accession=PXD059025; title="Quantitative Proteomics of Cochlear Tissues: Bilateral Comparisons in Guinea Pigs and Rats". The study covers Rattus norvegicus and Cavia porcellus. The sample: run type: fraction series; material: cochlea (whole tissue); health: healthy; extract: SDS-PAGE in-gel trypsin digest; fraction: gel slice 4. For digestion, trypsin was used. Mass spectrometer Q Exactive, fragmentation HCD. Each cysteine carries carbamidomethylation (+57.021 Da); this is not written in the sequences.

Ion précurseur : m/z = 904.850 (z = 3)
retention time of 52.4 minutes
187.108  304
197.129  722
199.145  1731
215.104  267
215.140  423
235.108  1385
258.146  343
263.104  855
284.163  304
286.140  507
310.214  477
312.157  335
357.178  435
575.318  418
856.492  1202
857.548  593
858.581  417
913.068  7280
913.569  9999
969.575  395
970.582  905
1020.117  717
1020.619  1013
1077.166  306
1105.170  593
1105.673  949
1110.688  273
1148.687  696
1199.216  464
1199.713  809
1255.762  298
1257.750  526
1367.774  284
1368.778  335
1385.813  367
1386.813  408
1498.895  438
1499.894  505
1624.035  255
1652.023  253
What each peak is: 575.318 (y5), 856.492 (y8), 969.575 (y9), 1367.774 (y13), 263.104 (b2), 235.108 (a2), 1368.778 (y13 isotope)
Putative peptide: DFVSQQLTSLLLNGVQLPAIGENKK, 60%
Observed mass: 2711.528 Da